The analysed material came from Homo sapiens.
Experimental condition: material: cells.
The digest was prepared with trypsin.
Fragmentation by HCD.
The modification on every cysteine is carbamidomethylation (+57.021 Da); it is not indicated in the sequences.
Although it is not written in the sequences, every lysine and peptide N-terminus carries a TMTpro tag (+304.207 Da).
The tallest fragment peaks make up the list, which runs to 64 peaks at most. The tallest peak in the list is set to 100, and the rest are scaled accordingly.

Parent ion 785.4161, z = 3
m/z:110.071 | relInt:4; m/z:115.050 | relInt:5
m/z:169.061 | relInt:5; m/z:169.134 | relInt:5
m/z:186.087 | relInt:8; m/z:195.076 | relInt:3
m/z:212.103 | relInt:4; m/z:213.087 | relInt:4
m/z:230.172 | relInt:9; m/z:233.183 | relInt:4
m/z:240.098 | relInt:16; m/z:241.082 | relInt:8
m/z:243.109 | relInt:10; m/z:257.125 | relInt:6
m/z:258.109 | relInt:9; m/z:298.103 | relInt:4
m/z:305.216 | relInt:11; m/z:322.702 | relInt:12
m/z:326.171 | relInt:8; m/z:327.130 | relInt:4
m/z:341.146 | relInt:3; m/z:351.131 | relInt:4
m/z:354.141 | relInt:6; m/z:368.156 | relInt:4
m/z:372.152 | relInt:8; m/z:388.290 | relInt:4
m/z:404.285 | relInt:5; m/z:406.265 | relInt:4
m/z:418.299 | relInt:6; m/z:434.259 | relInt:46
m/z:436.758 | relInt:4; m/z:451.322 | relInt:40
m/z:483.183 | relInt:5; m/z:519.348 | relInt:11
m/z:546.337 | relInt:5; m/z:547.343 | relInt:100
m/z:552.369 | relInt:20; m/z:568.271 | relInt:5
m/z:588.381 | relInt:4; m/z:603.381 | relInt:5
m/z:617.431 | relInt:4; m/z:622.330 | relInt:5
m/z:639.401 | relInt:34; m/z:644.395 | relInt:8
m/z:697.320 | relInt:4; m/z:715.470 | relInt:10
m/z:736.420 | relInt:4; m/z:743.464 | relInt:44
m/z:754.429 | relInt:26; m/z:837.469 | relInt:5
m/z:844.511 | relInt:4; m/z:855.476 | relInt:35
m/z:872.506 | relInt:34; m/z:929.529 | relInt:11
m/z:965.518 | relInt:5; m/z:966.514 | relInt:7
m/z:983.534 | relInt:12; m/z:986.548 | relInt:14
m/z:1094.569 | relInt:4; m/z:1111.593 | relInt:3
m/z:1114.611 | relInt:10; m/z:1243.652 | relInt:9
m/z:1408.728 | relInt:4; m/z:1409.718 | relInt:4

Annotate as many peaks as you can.
y1 at 451.322; y2 at 552.369; y3 at 639.401; y4 at 754.429; y5 at 855.476; y6 at 983.534; y7 at 1111.593; b1 at 434.259; b2 at 547.343; b3 at 644.395; b4 at 743.464; b5 at 872.506; b6 at 929.529; b7 at 986.548; b8 at 1114.611; b9 at 1243.652; y4-H2O at 736.420; y5-H2O at 837.469; y6-H2O at 965.518; y6-NH3 at 966.514; y7-NH3 at 1094.569; a1 at 406.265; a2 at 519.348; a4 at 715.470; a5 at 844.511; internal GG at 115.050; internal GQ at 186.087; internal QE-H2O at 240.098; internal GGQ at 243.109; internal QQ at 257.125; internal QE at 258.109; internal PVE at 326.171; internal EGGQ at 372.152; internal PVEGGQ at 568.271; intact tag at 305.216

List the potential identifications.
1) EIPVEGGQEQQTDSTK (prob. 99%)

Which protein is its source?
Isoform 2 of Ras GTPase-activating protein nGAP (RASAL2, Q9UJF2-2), residues 110 to 125.

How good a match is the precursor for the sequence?
A theoretical m/z of 785.4159 puts the error at +0.3 ppm.